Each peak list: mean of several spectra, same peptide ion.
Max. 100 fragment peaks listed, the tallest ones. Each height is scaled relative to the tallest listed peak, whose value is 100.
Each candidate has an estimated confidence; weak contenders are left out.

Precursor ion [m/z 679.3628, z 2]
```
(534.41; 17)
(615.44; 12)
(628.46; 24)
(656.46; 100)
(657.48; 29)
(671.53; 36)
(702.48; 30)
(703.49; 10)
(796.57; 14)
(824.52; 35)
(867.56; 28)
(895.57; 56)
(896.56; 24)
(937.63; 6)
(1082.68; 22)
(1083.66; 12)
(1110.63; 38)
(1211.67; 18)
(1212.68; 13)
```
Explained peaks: 534.41 = y5 | 702.48 = y7 | 656.46 = b7 | 824.52 = b9 | 895.57 = b10 | 1110.63 = b12 | 1211.67 = b13 | 628.46 = a7 | 796.57 = a9 | 867.56 = a10 | 1082.68 = a12 | 657.48 = b7 M+1 | 703.49 = y7 M+1 | 896.56 = b10 M+1 | 1212.68 = b13 M+1
Rank 1: RGVAGSQPAASQTK (0.90)
Calculated monoisotopic mass: 1356.7110 Da; Explained intensity: 87%; Bonds covered: 5 of 13; Residues the ladder does not order: R1-Q7, P8-A9, S11-Q12

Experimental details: The sample originates from Zea mays. Fragmentation mode: HCD. Fragment m/z values are accurate only to about 0.5.